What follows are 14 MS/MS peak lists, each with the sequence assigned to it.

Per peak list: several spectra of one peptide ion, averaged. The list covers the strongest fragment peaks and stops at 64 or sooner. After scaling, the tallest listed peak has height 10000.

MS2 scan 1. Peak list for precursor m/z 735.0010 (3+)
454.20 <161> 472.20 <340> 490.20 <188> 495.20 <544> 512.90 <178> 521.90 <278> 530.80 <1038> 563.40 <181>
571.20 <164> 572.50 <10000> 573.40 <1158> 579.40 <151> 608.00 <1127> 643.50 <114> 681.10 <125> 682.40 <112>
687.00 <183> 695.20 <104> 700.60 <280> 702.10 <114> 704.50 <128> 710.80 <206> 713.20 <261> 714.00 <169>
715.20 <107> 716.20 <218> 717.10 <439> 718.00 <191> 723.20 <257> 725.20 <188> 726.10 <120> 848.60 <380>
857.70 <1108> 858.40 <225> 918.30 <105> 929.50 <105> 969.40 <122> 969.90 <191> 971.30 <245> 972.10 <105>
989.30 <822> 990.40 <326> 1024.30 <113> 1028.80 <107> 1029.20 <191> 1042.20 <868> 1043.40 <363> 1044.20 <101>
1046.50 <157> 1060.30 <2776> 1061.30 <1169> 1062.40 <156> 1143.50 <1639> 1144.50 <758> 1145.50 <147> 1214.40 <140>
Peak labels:
472.20,b5-18
521.90,b11-18^2
530.80,b11^2
572.50,y11^2
608.00,y12^2 or b13^2
700.60,y14^2
857.70,y17^2
989.30,b10 or y9
1042.20,b11-18
1060.30,b11
1061.30,b11 M+1
1143.50,y11
1144.50,y11 M+1
First choice: ESEGSPDTDAAPGPDTDVTLTK (prob. 0.90)
Molecular formula: C90H143N23O41 | Calculated mass: 2201.9812 Da | Intensity explained: 71%

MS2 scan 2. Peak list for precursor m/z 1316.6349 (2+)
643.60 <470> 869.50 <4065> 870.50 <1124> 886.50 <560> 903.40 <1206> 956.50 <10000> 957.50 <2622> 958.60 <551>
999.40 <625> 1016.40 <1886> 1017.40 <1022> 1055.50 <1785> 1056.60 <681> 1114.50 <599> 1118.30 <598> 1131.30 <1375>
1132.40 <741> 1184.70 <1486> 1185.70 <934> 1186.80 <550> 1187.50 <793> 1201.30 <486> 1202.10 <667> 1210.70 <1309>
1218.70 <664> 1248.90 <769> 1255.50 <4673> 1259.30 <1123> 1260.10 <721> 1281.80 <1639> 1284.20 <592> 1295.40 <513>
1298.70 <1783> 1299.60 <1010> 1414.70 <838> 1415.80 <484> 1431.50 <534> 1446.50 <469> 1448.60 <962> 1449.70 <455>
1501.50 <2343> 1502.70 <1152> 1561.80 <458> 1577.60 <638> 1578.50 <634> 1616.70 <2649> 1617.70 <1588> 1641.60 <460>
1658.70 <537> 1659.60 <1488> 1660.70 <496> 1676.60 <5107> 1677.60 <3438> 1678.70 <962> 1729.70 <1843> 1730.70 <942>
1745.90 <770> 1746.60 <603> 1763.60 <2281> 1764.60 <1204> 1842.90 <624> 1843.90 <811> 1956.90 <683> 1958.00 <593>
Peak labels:
869.50,y8
870.50,y8 M+1
903.40,b8
956.50,y9
957.50,y9 M+1
999.40,b9-17
1016.40,b9
1017.40,b9 M+1
1055.50,y10
1056.60,y10 M+1
1114.50,b10-17
1131.30,b10
1132.40,b10 M+1
1184.70,y11
1185.70,y11 M+1
1201.30,b11-17
1210.70,y22^2
1259.30,y23^2
1414.70,y13
1415.80,y13 M+1
1431.50,b13-17
1448.60,b13
1449.70,b13 M+1
1501.50,y14
1502.70,y14 M+1
1577.60,b14
1578.50,b14 M+1
1616.70,y15
1617.70,y15 M+1
1658.70,b15-18
1659.60,b15-17
1660.70,b15-17 M+1
1676.60,b15
1677.60,b15 M+1
1729.70,y16
1730.70,y16 M+1
1746.60,b16-17
1763.60,b16
1764.60,b16 M+1
1842.90,y17
1956.90,y18
1958.00,y18 M+1
First choice: DPGENYNLLDSTEEVSPEALQALK (prob. 0.99)
Molecular formula: C113H178N28O44 | Calculated mass: 2631.2552 Da | Intensity explained: 76%

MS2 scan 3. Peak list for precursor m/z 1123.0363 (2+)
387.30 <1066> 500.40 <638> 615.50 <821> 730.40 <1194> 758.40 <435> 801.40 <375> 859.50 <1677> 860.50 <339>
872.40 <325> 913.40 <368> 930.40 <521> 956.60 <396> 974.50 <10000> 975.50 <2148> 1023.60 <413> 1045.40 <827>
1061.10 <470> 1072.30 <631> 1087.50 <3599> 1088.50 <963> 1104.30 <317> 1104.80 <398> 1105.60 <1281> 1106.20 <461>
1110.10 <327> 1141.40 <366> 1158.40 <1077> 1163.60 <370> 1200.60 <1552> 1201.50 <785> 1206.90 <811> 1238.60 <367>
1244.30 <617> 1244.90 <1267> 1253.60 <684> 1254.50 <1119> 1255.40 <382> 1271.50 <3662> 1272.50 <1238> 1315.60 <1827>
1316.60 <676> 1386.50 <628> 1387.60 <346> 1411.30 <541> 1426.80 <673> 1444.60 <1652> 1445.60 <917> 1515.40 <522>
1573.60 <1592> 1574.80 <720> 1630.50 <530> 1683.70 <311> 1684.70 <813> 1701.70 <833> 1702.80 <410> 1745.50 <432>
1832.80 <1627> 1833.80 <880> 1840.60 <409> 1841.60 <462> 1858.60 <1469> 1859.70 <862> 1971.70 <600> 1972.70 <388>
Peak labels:
387.30,y3
500.40,y4
615.50,y5
730.40,y6
801.40,b7
859.50,y7
860.50,y7 M+1
913.40,b8-17
930.40,b8
974.50,y8
975.50,y8 M+1
1023.60,y17^2
1045.40,b9
1087.50,y9
1088.50,y9 M+1
1141.40,b10-17
1158.40,b10
1200.60,y10
1201.50,y10 M+1
1253.60,b11-18
1254.50,b11-17
1255.40,b11-17 M+1
1271.50,b11
1272.50,b11 M+1
1315.60,y11
1316.60,y11 M+1
1386.50,b12
1387.60,b12 M+1
1426.80,y12-18
1444.60,y12
1445.60,y12 M+1
1573.60,y13
1630.50,b14
1683.70,y14-18
1684.70,y14-17
1701.70,y14
1702.80,y14 M+1
1745.50,b15
1832.80,y15
1833.80,y15 M+1
1840.60,b16-18
1858.60,b16
1859.70,b16 M+1
1971.70,b17
1972.70,b17 M+1
First choice: AQNVMQEEDLIDEDDILVR (prob. 0.99)
Molecular formula: C93H153N25O37S | Calculated mass: 2244.0580 Da | Intensity explained: 83%

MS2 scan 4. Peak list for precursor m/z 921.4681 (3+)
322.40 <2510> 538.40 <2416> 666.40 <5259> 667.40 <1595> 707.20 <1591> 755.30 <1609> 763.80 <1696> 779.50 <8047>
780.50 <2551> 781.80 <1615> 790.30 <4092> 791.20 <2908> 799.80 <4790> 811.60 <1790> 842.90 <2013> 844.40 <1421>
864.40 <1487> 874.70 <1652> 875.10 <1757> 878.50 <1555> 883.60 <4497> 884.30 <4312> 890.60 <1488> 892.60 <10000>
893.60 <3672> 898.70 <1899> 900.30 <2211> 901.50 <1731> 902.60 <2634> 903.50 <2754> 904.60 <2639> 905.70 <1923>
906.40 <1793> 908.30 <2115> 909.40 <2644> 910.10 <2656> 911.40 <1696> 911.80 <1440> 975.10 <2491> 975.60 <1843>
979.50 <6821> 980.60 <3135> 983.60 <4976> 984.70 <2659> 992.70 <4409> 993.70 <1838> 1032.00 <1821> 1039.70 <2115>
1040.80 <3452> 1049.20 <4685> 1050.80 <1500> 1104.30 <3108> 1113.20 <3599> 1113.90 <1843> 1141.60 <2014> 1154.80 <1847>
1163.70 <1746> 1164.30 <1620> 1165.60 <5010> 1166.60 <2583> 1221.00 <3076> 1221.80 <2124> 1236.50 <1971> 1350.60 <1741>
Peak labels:
322.40,y2
538.40,y4
666.40,y5
667.40,y5 M+1
707.20,b14^2
763.80,b15^2
779.50,y6
780.50,y6 M+1
799.80,b16^2
811.60,y14^2
883.60,b17-18^2
892.60,y7
893.60,y7 M+1
979.50,y8
980.60,y8 M+1
983.60,b19-18^2
992.70,b19^2
1049.20,b20^2
1104.30,b21-18^2
1113.20,b21^2
1141.60,b11
1154.80,b22-18^2
1163.70,b22^2
1165.60,y9
1166.60,y9 M+1
1221.00,b23^2
1350.60,y11
First choice: GLHLYGTEGNVGLTNAWSIIQTDFR (prob. 0.90)
Molecular formula: C124H188N34O38 | Calculated mass: 2761.3824 Da | Intensity explained: 56%

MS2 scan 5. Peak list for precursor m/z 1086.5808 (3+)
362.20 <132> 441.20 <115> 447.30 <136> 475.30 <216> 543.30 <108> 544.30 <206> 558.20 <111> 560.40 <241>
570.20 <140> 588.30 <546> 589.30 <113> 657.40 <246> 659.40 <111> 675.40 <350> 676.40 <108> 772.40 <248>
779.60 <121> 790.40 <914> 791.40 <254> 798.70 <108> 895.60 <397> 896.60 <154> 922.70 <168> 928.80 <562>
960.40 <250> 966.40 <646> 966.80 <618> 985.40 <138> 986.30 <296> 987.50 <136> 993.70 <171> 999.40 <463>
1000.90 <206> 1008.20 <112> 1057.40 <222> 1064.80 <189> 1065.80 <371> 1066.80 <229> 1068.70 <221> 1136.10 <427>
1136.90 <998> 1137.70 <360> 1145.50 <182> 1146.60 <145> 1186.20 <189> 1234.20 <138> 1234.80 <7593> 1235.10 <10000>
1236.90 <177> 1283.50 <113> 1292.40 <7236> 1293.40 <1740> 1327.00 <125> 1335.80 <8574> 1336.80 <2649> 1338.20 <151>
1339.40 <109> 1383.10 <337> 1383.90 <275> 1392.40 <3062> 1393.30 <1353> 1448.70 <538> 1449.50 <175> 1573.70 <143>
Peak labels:
362.20,b3
475.30,b4
560.40,a5
588.30,b5
589.30,b5 M+1
675.40,b6
676.40,b6 M+1
772.40,b7-18
790.40,b7
791.40,b7 M+1
895.60,y7
896.60,y7 M+1
928.80,y25^3
966.40,y26^3
999.40,y27^3
1065.80,y18^2
1136.90,y20^2
1235.10,y22^2
1292.40,y23^2
1335.80,y24^2
1392.40,y25^2
1448.70,y26^2
First choice: FDVLLSDPVAAC[Carbamidomethyl]GELIAEVLHIPFLYSLR (prob. 0.99)
Molecular formula: C152H237N35O42S | Calculated mass: 3256.7206 Da | Intensity explained: 64%

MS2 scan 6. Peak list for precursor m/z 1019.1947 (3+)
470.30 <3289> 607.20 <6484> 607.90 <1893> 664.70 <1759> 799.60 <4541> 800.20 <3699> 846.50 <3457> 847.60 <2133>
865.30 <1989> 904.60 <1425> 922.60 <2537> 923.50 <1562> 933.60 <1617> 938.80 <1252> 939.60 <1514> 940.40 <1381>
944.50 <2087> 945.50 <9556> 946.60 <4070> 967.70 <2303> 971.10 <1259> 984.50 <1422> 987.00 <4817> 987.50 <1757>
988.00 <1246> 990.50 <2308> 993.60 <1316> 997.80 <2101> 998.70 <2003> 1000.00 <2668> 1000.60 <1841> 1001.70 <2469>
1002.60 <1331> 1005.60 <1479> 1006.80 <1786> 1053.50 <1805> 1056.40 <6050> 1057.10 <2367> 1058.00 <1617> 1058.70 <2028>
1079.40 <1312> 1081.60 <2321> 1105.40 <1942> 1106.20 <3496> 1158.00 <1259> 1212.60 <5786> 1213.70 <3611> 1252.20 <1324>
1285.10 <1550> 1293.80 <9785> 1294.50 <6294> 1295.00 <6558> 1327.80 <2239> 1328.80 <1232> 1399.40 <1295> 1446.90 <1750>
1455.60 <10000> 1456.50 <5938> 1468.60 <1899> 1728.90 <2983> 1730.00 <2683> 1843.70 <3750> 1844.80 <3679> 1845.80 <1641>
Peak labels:
470.30,y4
607.20,y11^2
799.60,b14^2
846.50,y7
847.60,y7 M+1
865.30,b15^2
922.60,b16^2
945.50,y8
946.60,y8 M+1
971.10,b17^2
990.50,b18-18^2
1056.40,b19^2
1058.70,y9 or y18^2
1105.40,b20^2
1212.60,y11
1213.70,y11 M+1
1293.80,b23^2
1327.80,y12
1328.80,y12 M+1
1455.60,b26^2
1468.60,b13
1728.90,b15
1730.00,b15 M+1
1843.70,b16
1844.80,b16 M+1
First choice: ADVSLVELLYHVEEMDPGIVDNFPLLK (prob. 0.90)
Molecular formula: C140H219N31O43S | Calculated mass: 3054.5624 Da | Intensity explained: 53%

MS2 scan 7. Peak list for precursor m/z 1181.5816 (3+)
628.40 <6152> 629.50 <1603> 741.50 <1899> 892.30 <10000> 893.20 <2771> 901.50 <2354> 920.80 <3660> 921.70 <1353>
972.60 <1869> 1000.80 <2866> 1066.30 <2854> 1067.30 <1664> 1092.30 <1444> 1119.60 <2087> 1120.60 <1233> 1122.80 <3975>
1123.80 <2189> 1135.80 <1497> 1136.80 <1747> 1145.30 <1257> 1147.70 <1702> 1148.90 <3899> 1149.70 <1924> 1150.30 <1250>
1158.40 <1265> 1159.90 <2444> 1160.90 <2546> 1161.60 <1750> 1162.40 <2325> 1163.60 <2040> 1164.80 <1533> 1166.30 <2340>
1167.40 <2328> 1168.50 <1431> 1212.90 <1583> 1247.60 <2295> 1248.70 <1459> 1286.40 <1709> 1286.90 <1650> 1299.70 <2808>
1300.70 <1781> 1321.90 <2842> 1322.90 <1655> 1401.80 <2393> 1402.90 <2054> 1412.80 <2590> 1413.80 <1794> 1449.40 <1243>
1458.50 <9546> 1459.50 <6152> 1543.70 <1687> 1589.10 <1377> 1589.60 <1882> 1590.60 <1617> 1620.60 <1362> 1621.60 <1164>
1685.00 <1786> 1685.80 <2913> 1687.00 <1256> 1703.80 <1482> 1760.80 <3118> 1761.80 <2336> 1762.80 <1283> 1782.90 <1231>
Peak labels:
628.40,y5
629.50,y5 M+1
741.50,y6
892.30,y15^2
901.50,y7
920.80,y16^2
972.60,y8
1000.80,y17^2
1066.30,y18^2
1092.30,b20^2
1119.60,y9
1120.60,y9 M+1
1122.80,y19^2
1148.90,b21^2
1212.90,b22^2
1247.60,y10
1248.70,y10 M+1
1286.40,y22^2 or b23^2
1299.70,b12
1300.70,b12 M+1
1321.90,b24^2
1401.80,b25^2
1412.80,b13
1413.80,b13 M+1
1449.40,b26-18^2
1458.50,b26^2
1543.70,b14
1589.60,y28^2
1620.60,b29^2
1685.00,b30^2
1685.80,y14 or b15-18
1703.80,b15
1760.80,b16
1761.80,b16 M+1
1782.90,y15
First choice: DHLPPPGEETLILMC[Carbamidomethyl]GPPPMIQFAC[Carbamidomethyl]LPNLER (prob. 0.99)
Molecular formula: C157H248N40O45S4 | Calculated mass: 3541.7230 Da | Intensity explained: 63%

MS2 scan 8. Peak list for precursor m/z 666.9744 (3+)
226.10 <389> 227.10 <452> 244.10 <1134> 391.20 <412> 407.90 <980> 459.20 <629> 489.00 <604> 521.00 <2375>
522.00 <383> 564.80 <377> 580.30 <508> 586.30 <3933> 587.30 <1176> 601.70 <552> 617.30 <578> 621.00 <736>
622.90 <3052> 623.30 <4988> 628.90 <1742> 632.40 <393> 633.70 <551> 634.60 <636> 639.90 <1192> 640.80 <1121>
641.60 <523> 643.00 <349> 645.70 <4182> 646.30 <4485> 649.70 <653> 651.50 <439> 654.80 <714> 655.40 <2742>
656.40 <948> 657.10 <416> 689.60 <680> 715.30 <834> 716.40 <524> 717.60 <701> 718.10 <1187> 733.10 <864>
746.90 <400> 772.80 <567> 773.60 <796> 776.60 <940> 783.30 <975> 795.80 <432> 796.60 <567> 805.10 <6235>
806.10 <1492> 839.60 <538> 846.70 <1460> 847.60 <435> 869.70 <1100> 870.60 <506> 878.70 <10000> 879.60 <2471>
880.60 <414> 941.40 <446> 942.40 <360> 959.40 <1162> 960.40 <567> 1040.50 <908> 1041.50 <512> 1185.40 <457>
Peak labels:
226.10,b2-18
227.10,b2-17
244.10,b2
391.20,b3
407.90,y6^2
459.20,y3
521.00,y8^2
586.30,y15^3
587.30,y4
621.00,y10^2
628.90,y16^3
643.00,b12^2
715.30,y5
733.10,y12^2
776.60,y13^2
805.10,y14^2
839.60,b15^2
878.70,y15^2
941.40,b9-18
959.40,b9
960.40,b9 M+1
1040.50,y8
1041.50,y8 M+1
1185.40,b11
First choice: DQFGSSHSLPEVQQHM[Oxidation]R (prob. 0.99)
Molecular formula: C83H127N27O29S | Calculated mass: 1997.9014 Da | Intensity explained: 46%

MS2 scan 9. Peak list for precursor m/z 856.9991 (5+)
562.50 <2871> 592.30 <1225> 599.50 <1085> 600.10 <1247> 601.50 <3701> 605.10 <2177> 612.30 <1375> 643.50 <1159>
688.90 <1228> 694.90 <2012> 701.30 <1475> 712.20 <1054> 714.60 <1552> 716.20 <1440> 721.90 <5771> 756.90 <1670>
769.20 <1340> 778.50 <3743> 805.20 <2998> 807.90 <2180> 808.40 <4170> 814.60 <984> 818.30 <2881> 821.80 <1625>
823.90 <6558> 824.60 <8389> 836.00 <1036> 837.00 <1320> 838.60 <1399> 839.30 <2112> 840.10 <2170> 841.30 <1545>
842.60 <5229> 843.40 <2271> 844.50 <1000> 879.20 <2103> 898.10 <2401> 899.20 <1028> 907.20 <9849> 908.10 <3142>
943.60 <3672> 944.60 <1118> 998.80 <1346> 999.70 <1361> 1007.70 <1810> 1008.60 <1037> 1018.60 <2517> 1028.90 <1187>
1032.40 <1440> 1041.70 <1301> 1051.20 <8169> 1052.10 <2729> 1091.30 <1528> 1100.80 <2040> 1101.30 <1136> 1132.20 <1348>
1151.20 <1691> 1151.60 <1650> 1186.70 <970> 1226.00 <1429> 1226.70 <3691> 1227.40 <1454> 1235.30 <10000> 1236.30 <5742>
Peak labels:
600.10,b5 or y11^2
601.50,b11^2
643.50,y12^2
701.30,y19^3 or a6
714.60,b13^2
756.90,y14^2 or b21^3
778.50,b14^2
823.90,y23^3
842.60,b23^3
907.20,b16^2
943.60,y17^2
1041.70,b19^2
1051.20,y19^2
1091.30,b20^2
1100.80,y20^2
1151.20,y21^2
1186.70,y22^2
1235.30,y23^2
First choice: EQRGEEADKSAPEQEQPATVSQEEDQVSAIHSSEGLEQK (prob. 0.99)
Molecular formula: C174H278N52O74 | Calculated mass: 4279.9589 Da | Intensity explained: 40%

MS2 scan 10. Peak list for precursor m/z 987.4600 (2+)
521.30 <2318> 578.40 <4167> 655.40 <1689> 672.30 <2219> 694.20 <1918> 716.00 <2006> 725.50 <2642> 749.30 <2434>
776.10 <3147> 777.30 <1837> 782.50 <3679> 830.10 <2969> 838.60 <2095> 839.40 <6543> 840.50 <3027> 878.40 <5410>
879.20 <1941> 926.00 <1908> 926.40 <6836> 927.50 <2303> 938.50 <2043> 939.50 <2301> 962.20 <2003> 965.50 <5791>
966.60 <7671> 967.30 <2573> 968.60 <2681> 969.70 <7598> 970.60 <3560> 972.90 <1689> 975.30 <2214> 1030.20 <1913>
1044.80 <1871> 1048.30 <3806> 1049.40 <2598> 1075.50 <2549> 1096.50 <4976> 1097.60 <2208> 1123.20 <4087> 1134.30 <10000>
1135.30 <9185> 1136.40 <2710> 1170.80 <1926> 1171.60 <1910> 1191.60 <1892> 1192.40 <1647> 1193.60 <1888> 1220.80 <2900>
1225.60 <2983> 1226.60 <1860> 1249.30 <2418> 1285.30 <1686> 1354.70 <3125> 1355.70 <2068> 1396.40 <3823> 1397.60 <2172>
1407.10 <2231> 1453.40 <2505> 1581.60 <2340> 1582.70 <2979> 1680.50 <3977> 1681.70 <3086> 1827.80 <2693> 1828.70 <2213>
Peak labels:
521.30,y4
578.40,y5
725.50,y6 or y14-18^2
749.30,b6
782.50,y7
839.40,y8
840.50,y8 M+1
878.40,b7
926.40,y9
927.50,y9 M+1
1048.30,b9
1049.40,b9 M+1
1096.50,y11
1097.60,y11 M+1
1225.60,y12
1226.60,y12 M+1
1249.30,b12
1354.70,y13
1355.70,y13 M+1
1396.40,b13
1397.60,b13 M+1
1453.40,b14
1581.60,b15
1582.70,y15
1680.50,b16
1681.70,b16 M+1
1827.80,b17
1828.70,b17 M+1
First choice: DFEDIEEIGSGGFGQVFK (prob. 0.98)
Molecular formula: C89H128N20O31 | Calculated mass: 1972.9054 Da | Intensity explained: 45%

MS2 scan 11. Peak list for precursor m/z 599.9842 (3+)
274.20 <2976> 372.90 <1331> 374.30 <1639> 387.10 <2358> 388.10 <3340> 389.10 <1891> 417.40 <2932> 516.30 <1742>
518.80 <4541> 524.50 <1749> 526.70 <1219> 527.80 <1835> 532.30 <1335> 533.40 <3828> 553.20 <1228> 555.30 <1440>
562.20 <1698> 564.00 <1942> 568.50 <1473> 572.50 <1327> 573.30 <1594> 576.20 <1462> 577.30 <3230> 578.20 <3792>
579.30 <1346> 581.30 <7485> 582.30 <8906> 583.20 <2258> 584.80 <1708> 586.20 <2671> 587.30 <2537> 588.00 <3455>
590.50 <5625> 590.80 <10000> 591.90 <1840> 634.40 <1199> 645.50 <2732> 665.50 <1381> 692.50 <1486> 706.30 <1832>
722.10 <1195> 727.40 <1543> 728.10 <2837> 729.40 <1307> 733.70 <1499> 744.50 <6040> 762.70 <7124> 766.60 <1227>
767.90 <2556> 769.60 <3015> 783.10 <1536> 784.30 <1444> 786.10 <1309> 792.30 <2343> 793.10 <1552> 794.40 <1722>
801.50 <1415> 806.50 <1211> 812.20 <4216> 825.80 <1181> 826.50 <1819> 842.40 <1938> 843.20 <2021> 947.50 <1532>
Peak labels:
274.20,y2
516.30,y4
518.80,b10-18^2
527.80,b10^2
573.30,b6-17
577.30,b11^2
590.50,b6
645.50,y5 or y11-18^2
706.30,b13^2
727.40,y6-17
744.50,y6
762.70,b14^2
First choice: AYAANVYTTVVEELVR (prob. 0.90)
Molecular formula: C81H128N20O26 | Calculated mass: 1796.9309 Da | Intensity explained: 25%

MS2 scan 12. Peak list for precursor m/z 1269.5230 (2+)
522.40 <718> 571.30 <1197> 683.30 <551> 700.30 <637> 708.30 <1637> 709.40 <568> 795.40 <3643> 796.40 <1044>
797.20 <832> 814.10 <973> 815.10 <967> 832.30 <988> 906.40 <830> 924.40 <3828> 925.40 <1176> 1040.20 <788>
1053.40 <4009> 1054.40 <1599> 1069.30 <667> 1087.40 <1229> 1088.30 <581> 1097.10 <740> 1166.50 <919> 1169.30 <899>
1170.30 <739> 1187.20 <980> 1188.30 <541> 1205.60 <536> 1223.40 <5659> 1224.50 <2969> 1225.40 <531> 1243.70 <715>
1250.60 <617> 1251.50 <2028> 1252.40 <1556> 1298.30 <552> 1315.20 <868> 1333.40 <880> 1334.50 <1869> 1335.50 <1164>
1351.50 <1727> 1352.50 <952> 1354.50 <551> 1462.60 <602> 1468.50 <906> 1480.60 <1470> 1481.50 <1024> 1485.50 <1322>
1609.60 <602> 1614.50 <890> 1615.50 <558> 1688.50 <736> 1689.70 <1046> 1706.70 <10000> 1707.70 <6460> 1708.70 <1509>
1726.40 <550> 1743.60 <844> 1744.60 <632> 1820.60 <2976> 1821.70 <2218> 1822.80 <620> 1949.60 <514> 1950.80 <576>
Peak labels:
522.40,y4
571.30,b5-18
700.30,b6-18
708.30,y6
709.40,y6 M+1
795.40,y7
796.40,y7 M+1
814.10,b7-18
832.30,b7
906.40,y8-18
924.40,y8
925.40,y8 M+1
1053.40,y9
1054.40,y9 M+1
1097.10,y19^2
1166.50,y10
1169.30,b10-18
1223.40,y11
1224.50,y11 M+1
1298.30,b11-17
1334.50,y12-17
1335.50,y12-17 M+1
1351.50,y12
1352.50,y12 M+1
1354.50,b12-18
1462.60,y13-18
1468.50,b13-17
1480.60,y13
1481.50,y13 M+1
1485.50,b13
1609.60,y14
1614.50,b14
1615.50,b14 M+1
1689.70,y15-17
1706.70,y15
1707.70,y15 M+1
1743.60,b15
1744.60,b15 M+1
1820.60,y16
1821.70,y16 M+1
First choice: ESENEENPEEQGLEESGEEFAR (prob. 0.99)
Molecular formula: C102H152N28O48 | Calculated mass: 2537.0314 Da | Intensity explained: 78%

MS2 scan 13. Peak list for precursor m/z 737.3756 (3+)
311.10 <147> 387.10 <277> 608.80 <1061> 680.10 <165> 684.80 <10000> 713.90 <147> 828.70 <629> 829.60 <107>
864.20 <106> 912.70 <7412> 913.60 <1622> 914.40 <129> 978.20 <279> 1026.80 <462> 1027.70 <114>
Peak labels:
387.10,b4
608.80,y18^3
684.80,y20^3
828.70,y16^2
912.70,y18^2
978.20,y19^2
1026.80,y20^2
First choice: ASPMPAPAEPSSQKTPTGTQVK (prob. 0.90)
Molecular formula: C94H156N26O33S | Calculated mass: 2209.1049 Da | Intensity explained: 89%

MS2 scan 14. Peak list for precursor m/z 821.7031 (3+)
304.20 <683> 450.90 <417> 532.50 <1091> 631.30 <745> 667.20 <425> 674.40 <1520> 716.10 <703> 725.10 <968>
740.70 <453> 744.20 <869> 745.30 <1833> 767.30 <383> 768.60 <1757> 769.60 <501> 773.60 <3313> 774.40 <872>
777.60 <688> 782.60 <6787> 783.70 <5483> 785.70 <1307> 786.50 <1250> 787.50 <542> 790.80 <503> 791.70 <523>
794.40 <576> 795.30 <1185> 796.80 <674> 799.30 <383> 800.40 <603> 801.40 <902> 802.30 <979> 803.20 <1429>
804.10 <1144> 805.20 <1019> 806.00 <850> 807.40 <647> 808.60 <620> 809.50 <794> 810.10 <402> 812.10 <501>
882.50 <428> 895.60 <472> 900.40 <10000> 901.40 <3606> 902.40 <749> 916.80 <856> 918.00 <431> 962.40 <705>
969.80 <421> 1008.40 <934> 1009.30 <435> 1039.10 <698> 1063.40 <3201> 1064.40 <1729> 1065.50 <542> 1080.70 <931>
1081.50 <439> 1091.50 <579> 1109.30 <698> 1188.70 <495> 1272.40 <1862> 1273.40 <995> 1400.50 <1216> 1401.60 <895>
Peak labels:
304.20,y2
532.50,y9^2
631.30,b5
674.40,y6
744.20,b6
745.30,y18^3
773.60,b12-18^2
782.60,b12^2
803.20,y7
810.10,y13^2
895.60,b14^2
900.40,y8
901.40,y8 M+1
916.80,y15^2
1008.40,b8
1009.30,b8 M+1
1039.10,y17^2
1063.40,y9
1064.40,y9 M+1
1080.70,b18^2
1091.50,b9-18
1109.30,b9
1272.40,b10
1273.40,b10 M+1
1400.50,b11
1401.60,b11 M+1
First choice: DDREDITYTYKYPEGSPEER (prob. 0.99)
Molecular formula: C106H155N27O41 | Calculated mass: 2462.0874 Da | Intensity explained: 60%

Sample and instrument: The sample originates from Rattus norvegicus. The fragments were produced by CID. Expect fragment mass errors of up to 0.5 m/z.